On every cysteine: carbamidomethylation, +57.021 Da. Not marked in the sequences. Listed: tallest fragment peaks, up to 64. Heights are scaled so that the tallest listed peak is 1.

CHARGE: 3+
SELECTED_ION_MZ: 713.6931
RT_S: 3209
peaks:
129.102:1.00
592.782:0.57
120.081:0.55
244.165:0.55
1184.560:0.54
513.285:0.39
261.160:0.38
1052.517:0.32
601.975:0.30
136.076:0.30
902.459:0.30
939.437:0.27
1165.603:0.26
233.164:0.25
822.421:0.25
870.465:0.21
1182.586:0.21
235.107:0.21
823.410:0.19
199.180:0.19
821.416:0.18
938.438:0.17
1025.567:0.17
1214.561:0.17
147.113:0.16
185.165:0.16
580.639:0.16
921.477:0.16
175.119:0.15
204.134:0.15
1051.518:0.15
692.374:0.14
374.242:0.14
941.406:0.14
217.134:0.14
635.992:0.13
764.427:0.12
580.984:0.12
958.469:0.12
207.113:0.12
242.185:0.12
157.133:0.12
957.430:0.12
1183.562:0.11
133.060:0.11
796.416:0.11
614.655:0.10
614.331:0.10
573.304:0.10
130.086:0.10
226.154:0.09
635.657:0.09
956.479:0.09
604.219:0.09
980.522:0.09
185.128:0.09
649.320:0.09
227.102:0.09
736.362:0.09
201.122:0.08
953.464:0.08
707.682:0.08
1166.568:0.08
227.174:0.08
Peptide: YATPDAM(ox)KFPNDRLQSLR (prob. 60%)
Neutral mass: 2138.057 Da
Interpreted peaks:
175.119: y1
796.416: y13++
902.459: y15++
601.975: y15+++
635.657: y16+++
235.107: b2
870.465: y7-NH3
614.331: y10-H2O++
764.427: y13-CH4SO++
207.113: a2
707.682: precursor-H2O+++
120.081: imm F
136.076: imm Y
635.992: y16+++ iso1

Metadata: Protease: trypsin. The fragmentation method was HCD.